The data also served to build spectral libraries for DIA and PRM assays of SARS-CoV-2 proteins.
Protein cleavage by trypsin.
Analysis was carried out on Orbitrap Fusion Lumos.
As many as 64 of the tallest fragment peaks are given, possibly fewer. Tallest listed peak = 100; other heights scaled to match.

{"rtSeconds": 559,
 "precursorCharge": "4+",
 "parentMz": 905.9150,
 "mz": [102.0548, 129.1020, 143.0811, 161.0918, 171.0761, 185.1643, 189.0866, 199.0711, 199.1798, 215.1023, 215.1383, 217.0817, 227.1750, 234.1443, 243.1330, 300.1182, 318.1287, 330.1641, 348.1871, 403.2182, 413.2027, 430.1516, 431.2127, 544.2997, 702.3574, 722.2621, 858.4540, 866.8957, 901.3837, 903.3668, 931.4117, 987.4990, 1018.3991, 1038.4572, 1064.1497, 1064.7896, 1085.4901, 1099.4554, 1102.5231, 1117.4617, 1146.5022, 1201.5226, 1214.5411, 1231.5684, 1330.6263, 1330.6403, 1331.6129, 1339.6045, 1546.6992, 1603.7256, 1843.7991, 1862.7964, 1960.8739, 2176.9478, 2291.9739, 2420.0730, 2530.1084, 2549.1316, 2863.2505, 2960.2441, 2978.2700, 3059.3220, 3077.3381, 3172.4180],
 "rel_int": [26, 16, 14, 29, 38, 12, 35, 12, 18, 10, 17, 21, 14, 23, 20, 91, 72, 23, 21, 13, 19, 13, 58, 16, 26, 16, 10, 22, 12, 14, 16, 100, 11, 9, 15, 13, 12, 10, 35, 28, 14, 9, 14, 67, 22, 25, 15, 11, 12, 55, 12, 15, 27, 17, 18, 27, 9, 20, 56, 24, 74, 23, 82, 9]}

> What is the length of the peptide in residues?
Peptide length = 32 residues.

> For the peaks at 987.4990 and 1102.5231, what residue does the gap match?
The spacing of 115.0241 matches aspartate (D), whose residue mass is 115.0269.

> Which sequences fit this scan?
TSELIVDGQEEKDTDVEEGSEVEDERPAWNSK
Match confidence: secure

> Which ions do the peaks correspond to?
* 102.0548 = immonium E
* 129.1020 = y1-H2O
* 161.0918 = a2
* 171.0761 = b2-H2O
* 189.0866 = b2
* 199.0711 = internal SE-H2O
* 199.1798 = internal LI-CO
* 215.1023 = internal VD
* 215.1383 = internal EL-CO
* 217.0817 = internal SE
* 227.1750 = internal LI
* 234.1443 = y2
* 243.1330 = internal EL
* 300.1182 = b3-H2O
* 318.1287 = b3
* 330.1641 = internal SEL
* 348.1871 = y3
* 403.2182 = a4
* 413.2027 = b4-H2O
* 431.2127 = b4
* 544.2997 = b5
* 702.3574 = y6
* 858.4540 = y7
* 866.8957 = y15++
* 931.4117 = y16++
* 987.4990 = y8
* 1038.4572 = y18++
* 1064.1497 = y28+++
* 1085.4901 = y9-NH3
* 1102.5231 = y9
* 1146.5022 = y20++
* 1201.5226 = y21-H2O++
* 1214.5411 = y10-NH3
* 1231.5684 = y10
* 1330.6403 = y11
* 1339.6045 = y23++
* 1546.6992 = y13
* 1603.7256 = y14
* 1843.7991 = y16-H2O
* 1960.8739 = y17
* 2176.9478 = y19
* 2291.9739 = y20
* 2420.0730 = y21
* 2549.1316 = y22
* 2863.2505 = y25
* 2960.2441 = y26-H2O
* 2978.2700 = y26
* 3059.3220 = y27-H2O
* 3077.3381 = y27
* 3172.4180 = y28-H2O

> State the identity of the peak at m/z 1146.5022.
m/z 1146.5022 is identified as y20++, representing the last 20 residues (DTDVEEGSEVEDERPAWNSK), charge 2+.

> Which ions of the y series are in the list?
y2, y3, y6, y7, y8, y9, y10, y11, y13, y14, y15, y16, y17, y18, y19, y20, y21, y22, y23, y25, y26, y27 and y28.

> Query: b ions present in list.
b2, b3, b4 and b5.